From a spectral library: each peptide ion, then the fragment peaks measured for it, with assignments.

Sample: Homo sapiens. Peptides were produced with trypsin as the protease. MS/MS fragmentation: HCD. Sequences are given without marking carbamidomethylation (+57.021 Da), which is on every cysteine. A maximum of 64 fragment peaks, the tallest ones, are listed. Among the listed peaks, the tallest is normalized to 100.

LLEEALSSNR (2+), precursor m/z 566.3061
84.045;5.6 immonium E-18
84.081;10.6
86.097;100.0 immonium L/I
92.017;3.9
101.071;2.8
102.056;6.0 immonium E
110.072;11.0
115.087;2.0
117.103;2.6
120.082;12.1
129.103;10.8
136.076;15.1
144.048;2.1
147.113;4.2
157.134;1.9
158.092;2.1 y_1-17
159.077;4.8
160.043;4.5
173.130;4.4
175.120;8.5 y_1
176.020;5.2
178.054;19.3
179.038;5.4
183.057;2.0
187.145;2.2
199.181;70.7 a_2
207.114;2.7
210.026;13.5
215.140;6.7 int(LE-28)
227.176;31.8 b_2
228.135;1.9
235.108;2.7
243.135;6.4 int(LE)
246.026;2.5
249.123;4.7
259.093;4.8 int(EE)
330.131;4.5 int(EEA)
356.220;4.9 b_3
372.176;2.1 int(LEE)
376.193;7.8 y_3
397.210;4.5
413.225;2.1
443.213;4.4 int(LEEA)
446.196;2.2 y_4-17
449.193;1.9
463.227;36.7 y_4
466.241;1.8
542.271;2.2
576.311;21.9 y_5
605.306;1.7
612.257;2.2
644.997;1.9
647.347;24.1 y_6
655.354;7.8
697.437;1.8
725.365;2.0
735.334;2.6
776.391;23.6 y_7
777.384;9.4
784.467;2.0
855.457;4.7
887.420;5.3 y_8-18
905.436;36.6 y_8
1018.522;5.6 y_9
How sure: very strong